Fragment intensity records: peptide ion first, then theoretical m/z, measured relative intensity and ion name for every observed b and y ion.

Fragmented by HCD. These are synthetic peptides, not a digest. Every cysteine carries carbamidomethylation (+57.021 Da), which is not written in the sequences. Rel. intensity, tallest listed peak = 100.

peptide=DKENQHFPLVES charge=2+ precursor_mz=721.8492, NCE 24
106.050=1 y1
235.092=8 y2
244.129=5 b2
334.161=9 y3
373.172=4 b3
447.245=2 y4
450.204=4 b7++
487.215=2 b4
498.730=4 b8++
544.298=32 y5
555.272=40 b9++
604.807=87 b10++
615.273=2 b5
664.336=5 y11++
669.328=100 b11++
691.366=10 y6
752.332=13 b6
828.425=4 y7
899.401=34 b7
996.453=2 b8
1070.526=2 y9
1109.537=12 b9
1199.569=4 y10
1208.606=13 b10

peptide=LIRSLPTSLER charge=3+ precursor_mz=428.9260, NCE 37
175.119=72 y1
192.142=2 b3++
209.126=2 y3++
227.175=6 b2
235.658=4 b4++
304.162=36 y2
340.726=2 b6++
351.693=6 y6++
383.277=40 b3
417.246=34 y3
470.309=78 b4
504.278=100 y4
529.801=4 y9++
583.393=89 b5
586.343=6 y10++
605.325=68 y5
702.378=25 y6
781.493=2 b7
868.525=1 b8
902.494=2 y8

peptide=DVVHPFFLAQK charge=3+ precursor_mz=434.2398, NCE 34
147.113=28 y1
215.103=23 b2
226.119=1 b4++
230.150=3 y4++
275.171=19 y2
314.171=1 b3
346.208=59 y3
425.745=12 y7++
451.230=14 b4
459.293=40 y4
494.274=11 y8++
548.283=11 b5
593.343=6 y10++
606.361=26 y5
695.351=11 b6
753.429=14 y6
842.420=5 b7
850.482=100 y7

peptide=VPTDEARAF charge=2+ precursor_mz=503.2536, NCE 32
166.086=4 y1
197.128=8 b2
237.123=1 y2
298.176=1 b3
354.669=1 y6++
393.224=1 y3
405.193=1 y7++
413.203=1 b4
453.719=100 y8++
464.262=11 y4
542.246=1 b5
593.304=15 y5
708.331=40 y6
809.379=73 y7
906.432=24 y8

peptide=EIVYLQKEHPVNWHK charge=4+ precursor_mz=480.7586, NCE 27
147.113=6 y1
243.134=2 b2
284.172=2 y2
390.711=26 y6++
392.209=1 y9+++
434.895=1 y10+++
459.241=2 y7++
470.251=1 y3
472.590=24 y11+++
484.261=2 b12+++
502.277=1 b8++
526.944=100 y12+++
559.967=72 y13+++
584.294=6 y4
587.809=11 y9++
591.974=2 b14+++
651.839=17 y10++
683.362=1 y5
708.381=32 y11++
780.415=8 y6
789.912=10 y12++
917.474=1 y7

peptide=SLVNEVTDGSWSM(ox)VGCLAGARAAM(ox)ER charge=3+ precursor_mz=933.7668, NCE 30
175.119=23 y1
201.123=60 b2
300.192=6 b3
414.235=6 b4
439.219=5 y8++
543.277=26 b5
639.806=6 y12++
689.340=7 y13++
762.858=5 y14++
806.374=24 y15++
899.413=19 y16++
942.929=18 y17++
971.440=68 y18++
1028.953=36 y19++
1079.477=100 y20++
1129.012=40 y21++
1193.533=10 y22++
1250.554=21 y23++

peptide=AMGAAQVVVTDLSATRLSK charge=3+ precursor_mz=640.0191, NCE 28
147.113=3 y1
203.085=11 b2
234.145=1 y2
260.106=12 b3
331.143=5 b4
402.181=1 b5
495.783=1 y9++
546.306=4 y10++
595.841=4 y11++
604.378=1 y5
629.308=1 b7
645.375=12 y12++
675.415=3 y6
694.909=15 y13++
728.376=1 b8
758.938=15 y14++
762.447=7 y7
794.457=27 y15++
829.975=11 y16++
858.486=100 y17++
875.531=5 y8
924.006=3 y18++
990.558=5 y9
1091.605=11 y10
1190.674=8 y11
1289.742=7 y12
1388.811=1 y13

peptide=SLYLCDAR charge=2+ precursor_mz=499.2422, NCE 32
175.119=11 y1
201.123=35 b2
246.156=52 y2
261.110=1 y4++
361.183=10 y3
364.187=16 b3
399.184=2 y6++
477.271=1 b4
521.214=65 y4
634.298=57 y5
797.361=100 y6
910.445=2 y7

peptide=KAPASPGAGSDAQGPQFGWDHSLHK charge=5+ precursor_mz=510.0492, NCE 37
147.113=69 y1
200.139=35 b2
284.172=62 y2
311.177=22 y5++
327.163=32 y8+++
340.690=13 b8++
368.229=34 b4
397.256=13 y3
455.261=100 b5
470.230=11 y12+++
470.230=11 b11++
484.288=36 y4
490.241=24 y8++
563.775=37 y9++
609.336=72 b7
621.347=67 y5
627.804=16 y10++
676.331=40 y11++
680.373=24 b8
704.841=33 y12++
736.374=42 y6
737.394=37 b9
922.453=32 y7
939.453=24 b11
979.474=64 y8
1126.543=56 y9

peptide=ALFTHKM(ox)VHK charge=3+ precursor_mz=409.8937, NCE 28
147.113=59 y1
185.128=17 b2
398.218=29 y6++
448.742=28 y7++
522.276=100 y8++
578.818=25 y9++

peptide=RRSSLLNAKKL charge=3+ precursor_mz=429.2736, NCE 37
132.102=53 y1
157.108=6 b2++
244.140=13 b4++
260.197=36 y2
300.682=10 b5++
343.732=7 y6++
357.224=12 b6++
400.242=19 b3
414.246=100 b7++
449.764=20 b8++
513.812=91 b9++
600.358=15 b5
713.442=8 b6
827.485=13 b7
898.522=10 b8

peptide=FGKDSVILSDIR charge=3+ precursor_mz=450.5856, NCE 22
175.119=1 y1
205.097=1 b2
245.635=4 y4++
288.203=41 y2
302.177=23 y5++
317.663=5 b6++
333.192=2 b3
358.719=9 y6++
374.205=10 b7++
403.230=13 y3
430.747=7 b8++
448.219=3 b4
474.263=2 b9++
490.262=94 y4
531.777=1 b10++
535.251=3 b5
573.330=1 y10++
588.319=1 b11++
601.841=3 y11++
603.346=100 y5
634.320=79 b6
716.430=15 y6
747.404=52 b7
860.488=2 b8

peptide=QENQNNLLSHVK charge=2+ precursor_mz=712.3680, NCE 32
147.113=25 y1
246.181=40 y2
258.108=28 b2
372.151=29 b3
383.240=48 y3
470.272=100 y4
500.210=3 b4
526.796=3 y9++
583.356=54 y5
583.817=13 y10++
589.781=2 b10++
639.315=7 b11++
648.339=7 y11++
696.440=31 y6
810.483=42 y7
924.526=57 y8
1041.496=2 b9
1052.585=16 y9
1166.628=43 y10
1178.555=3 b10
1277.623=3 b11
1295.670=6 y11

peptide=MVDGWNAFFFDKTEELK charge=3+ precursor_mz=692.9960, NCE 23
147.113=2 y1
231.116=24 b2
260.197=2 y2
346.143=4 b3
403.165=1 b4
505.264=1 y8++
578.798=1 y9++
589.244=1 b5
619.330=1 y5
652.332=2 y10++
687.851=1 y11++
744.872=8 y12++
747.425=1 y6
774.324=1 b7
837.912=4 y13++
866.422=14 y14++
923.936=100 y15++
973.470=19 y16++
1009.520=2 y8
1156.589=2 y9
1303.657=1 y10